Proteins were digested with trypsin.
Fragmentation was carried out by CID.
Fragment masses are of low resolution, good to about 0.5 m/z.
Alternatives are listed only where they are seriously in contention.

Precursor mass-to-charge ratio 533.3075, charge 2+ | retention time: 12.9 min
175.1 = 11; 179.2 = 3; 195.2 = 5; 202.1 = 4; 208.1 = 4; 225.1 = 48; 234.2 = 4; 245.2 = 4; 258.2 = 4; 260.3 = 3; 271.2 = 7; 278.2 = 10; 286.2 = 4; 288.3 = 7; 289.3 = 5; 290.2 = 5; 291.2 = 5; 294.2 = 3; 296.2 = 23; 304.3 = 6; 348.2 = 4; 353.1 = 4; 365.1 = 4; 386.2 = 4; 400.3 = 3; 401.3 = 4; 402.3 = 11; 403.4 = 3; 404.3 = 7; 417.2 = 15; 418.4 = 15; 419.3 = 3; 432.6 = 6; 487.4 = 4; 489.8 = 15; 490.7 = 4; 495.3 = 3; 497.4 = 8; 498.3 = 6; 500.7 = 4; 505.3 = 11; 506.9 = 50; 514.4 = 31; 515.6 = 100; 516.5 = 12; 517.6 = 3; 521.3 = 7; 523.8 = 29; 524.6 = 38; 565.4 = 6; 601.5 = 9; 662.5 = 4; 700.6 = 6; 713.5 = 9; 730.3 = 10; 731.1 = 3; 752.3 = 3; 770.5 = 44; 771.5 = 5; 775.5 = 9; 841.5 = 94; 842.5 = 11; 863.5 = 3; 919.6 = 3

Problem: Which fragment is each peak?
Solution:
- 234.2: y2 +SK
- 291.2: y3 +G
- 404.3: y4 +I
- 713.5: y7 +PVI
- 770.5: y8 +G
- 841.5: y9 +A
- 489.8: y10++ +H
- 225.1: b2 +SH
- 296.2: b3 +A
- 353.1: b4 +G
- 662.5: b7 +PVI
- 775.5: b8 +I
- 919.6: b10 +GS
- 278.2: b3-H2O
- 521.3: a6
- 524.6: p-H2O++
- 771.5: y8 isotope
- 842.5: y9 isotope

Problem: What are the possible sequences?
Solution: SHAGPVIIGSK, confident